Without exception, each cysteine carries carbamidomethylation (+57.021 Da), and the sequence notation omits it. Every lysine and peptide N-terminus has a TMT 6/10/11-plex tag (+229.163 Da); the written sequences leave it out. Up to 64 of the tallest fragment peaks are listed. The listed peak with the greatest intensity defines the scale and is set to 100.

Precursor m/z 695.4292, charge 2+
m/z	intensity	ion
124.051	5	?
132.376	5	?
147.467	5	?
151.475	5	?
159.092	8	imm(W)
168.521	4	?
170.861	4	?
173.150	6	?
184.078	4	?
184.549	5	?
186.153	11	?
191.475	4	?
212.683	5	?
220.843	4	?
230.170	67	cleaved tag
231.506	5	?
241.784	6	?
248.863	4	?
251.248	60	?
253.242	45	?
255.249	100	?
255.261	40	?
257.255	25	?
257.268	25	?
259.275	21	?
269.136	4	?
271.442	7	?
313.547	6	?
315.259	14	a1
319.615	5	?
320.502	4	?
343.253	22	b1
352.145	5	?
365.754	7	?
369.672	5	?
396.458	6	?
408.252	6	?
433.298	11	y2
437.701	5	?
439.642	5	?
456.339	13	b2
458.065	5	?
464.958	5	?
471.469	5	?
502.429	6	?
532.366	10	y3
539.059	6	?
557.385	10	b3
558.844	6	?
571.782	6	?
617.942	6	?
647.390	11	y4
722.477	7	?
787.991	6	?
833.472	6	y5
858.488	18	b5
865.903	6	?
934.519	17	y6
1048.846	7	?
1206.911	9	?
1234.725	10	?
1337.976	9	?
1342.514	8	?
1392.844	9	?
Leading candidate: LLTWDVGK
Confidence: confident
Chemical formula: C60[13C]8H110N12[15N]2O16; Error: +0.4 ppm; Intensity explained: 26%; Observed mass: 1388.844 Da

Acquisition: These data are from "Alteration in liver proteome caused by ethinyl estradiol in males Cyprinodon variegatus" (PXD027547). Sample from Cyprinodon variegatus. Experimental condition: run type: fraction series; material: liver; sex: male; TMT mix: 5 ethinyl estradiol 100 ng/L pools and 5 solvent control (DMSO) pools; time: 7 days exposure. Peptides were generated by digestion with trypsin. For these measurements the instrument was LTQ Orbitrap Elite.